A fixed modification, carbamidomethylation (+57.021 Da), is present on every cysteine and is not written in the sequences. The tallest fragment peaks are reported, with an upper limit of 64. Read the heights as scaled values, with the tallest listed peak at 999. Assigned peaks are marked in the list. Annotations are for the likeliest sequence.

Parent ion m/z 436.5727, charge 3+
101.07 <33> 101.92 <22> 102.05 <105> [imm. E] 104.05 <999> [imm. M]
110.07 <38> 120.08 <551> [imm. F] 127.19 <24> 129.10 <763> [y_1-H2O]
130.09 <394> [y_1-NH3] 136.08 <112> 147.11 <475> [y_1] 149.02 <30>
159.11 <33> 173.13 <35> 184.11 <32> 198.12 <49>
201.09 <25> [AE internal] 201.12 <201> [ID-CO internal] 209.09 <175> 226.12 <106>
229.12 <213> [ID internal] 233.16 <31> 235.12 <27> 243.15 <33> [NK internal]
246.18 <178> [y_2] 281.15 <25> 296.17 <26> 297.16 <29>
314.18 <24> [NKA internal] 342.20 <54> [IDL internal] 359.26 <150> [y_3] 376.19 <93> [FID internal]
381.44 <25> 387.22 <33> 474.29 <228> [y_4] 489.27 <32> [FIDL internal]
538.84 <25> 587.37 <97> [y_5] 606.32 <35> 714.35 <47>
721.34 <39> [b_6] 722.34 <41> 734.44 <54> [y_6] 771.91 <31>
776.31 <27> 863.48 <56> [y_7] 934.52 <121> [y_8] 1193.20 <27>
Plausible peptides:
#1 MNKAEFIDLVK | 99%
Molecular formula: C59H98N14O17S | Theoretical neutral mass: 1306.6955 Da | Error: +0.6 ppm | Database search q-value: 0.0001 | Organism: Helicobacter pylori

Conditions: Proteolytic enzyme: trypsin.